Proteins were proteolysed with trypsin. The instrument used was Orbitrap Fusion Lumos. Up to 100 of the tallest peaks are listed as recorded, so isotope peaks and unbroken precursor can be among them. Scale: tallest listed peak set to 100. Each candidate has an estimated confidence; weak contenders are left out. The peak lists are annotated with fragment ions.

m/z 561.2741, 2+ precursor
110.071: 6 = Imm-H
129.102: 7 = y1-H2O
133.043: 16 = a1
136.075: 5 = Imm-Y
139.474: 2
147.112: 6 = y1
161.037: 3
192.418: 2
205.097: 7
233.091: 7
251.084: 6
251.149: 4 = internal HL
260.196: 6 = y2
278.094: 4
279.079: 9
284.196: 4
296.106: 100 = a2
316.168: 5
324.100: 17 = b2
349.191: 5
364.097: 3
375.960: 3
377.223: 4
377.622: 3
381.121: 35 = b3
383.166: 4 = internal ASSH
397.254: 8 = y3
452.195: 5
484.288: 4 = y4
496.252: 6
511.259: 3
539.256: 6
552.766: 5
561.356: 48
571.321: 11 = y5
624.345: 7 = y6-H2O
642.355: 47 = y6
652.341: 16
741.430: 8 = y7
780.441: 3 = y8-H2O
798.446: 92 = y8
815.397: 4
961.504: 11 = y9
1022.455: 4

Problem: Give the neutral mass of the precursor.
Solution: Neutral mass = 2 × (m/z − 1.00728) = 1120.534 Da.

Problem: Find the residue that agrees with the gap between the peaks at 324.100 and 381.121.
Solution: The two peaks differ by 57.021; this matches glycine (G), residue mass 57.021.

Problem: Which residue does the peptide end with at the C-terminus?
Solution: The residue is lysine (K).

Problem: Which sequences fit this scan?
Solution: {"C[Carbamidomethyl]YGVASSHLK": "near certain"}

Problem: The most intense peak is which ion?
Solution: At m/z 296.106 the ion is a2, which denotes the first 2 residues (CY), charge 1+, minus CO.

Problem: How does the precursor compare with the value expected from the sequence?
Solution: Compared with the calculated m/z (561.2740), the error amounts to +0.1 ppm.

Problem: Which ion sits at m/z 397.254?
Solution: Assignment for m/z 397.254: y3, i.e. the last 3 residues (HLK), charge 1+.